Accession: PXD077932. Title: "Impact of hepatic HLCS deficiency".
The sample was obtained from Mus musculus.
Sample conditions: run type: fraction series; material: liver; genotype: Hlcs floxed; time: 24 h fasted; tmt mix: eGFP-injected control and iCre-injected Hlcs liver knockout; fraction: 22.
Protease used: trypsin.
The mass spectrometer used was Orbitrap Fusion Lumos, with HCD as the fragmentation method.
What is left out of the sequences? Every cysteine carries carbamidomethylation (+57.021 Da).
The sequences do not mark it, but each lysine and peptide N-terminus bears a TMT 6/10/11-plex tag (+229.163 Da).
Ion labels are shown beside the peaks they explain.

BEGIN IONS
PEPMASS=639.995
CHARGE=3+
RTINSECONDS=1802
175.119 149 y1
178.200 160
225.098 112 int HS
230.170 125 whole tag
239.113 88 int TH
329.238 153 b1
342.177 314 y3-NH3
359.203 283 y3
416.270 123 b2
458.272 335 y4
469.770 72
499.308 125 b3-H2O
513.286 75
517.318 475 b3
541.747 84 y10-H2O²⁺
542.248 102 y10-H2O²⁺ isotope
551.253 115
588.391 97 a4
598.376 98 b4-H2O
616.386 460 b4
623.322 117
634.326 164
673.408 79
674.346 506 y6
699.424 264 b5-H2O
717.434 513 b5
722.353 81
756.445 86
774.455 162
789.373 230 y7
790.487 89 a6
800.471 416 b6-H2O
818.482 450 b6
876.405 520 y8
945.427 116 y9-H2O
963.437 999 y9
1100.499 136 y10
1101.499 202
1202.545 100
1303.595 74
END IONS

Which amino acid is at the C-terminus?
Arginine [R].

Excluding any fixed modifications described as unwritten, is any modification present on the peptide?
Nope.

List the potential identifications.
VSTVTTHSSDSEVPSR, probability 0.99

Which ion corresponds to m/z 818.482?
The signal at m/z 818.482 corresponds to b6, namely the first 6 residues (VSTVTT), charge 1+.

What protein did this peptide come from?
Clusterin (Clu, Q06890), residues 385 to 400.